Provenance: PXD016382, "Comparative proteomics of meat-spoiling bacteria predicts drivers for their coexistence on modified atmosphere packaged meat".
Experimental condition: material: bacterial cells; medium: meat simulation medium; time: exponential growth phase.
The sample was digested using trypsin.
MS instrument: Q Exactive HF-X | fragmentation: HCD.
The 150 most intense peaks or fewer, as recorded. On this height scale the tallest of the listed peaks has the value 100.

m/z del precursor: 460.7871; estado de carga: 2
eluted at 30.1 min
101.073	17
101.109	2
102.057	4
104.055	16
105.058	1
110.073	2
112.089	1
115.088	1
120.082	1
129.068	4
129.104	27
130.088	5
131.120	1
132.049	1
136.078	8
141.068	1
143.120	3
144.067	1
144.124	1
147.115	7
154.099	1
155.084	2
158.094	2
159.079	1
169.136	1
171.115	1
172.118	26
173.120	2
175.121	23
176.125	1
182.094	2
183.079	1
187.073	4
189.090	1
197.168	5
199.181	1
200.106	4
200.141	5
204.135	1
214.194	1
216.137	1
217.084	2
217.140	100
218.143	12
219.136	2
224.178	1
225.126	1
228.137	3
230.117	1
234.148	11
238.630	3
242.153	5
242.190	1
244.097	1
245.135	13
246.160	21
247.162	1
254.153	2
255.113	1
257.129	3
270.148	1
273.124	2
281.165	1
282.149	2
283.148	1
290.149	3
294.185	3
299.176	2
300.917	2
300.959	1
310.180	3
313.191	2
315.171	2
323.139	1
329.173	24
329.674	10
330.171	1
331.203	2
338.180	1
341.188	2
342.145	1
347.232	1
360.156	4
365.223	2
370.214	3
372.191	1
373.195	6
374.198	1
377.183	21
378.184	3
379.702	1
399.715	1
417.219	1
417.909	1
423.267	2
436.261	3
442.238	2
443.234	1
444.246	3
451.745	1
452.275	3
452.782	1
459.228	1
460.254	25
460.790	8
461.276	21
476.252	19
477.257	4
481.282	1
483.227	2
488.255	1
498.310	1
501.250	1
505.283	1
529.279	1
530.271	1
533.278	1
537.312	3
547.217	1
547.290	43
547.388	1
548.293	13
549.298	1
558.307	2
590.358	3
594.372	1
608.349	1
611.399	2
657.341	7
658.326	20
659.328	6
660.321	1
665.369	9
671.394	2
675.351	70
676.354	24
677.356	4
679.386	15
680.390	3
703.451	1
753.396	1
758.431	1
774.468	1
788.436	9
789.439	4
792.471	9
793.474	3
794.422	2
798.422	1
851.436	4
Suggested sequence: KIGAQLYK
Assignment confidence: 90%
Alternatives: none found
Formula: C43H73N11O11
Error: +11.4 ppm
Intensity explained: 14%
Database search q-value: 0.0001
Measured neutral mass: 919.560 Da
Order not fixed by the main ion series: G3-Q5
Fragment assignments:
147.115	y_1 +K
310.180	y_2 +Y
423.267	y_3 +L
679.386	y_6 +GAQ
792.471	y_7 +I
242.190	b_2 +KI
498.310	b_5 +GAQ
611.399	b_6 +L
774.468	b_7 +Y
129.104	y_1-H2O
130.088	y_1-NH3
224.178	b_2-H2O
481.282	b_5-NH3
594.372	b_6-NH3
101.109	a_1
214.194	a_2
452.275	prec-NH3++
460.790	prec++
101.073	immonium Q
136.078	immonium Y
680.390	y_6 iso1
793.474	y_7 iso1
Probably co-isolated: MIQAVSDR (2+, m/z 460.24): y_1 175.121, b_2 245.135, y_2 290.149, b_3 373.195, y_3 377.183, y_4 476.252, y_5 547.290, y_6 675.351, y_7 788.436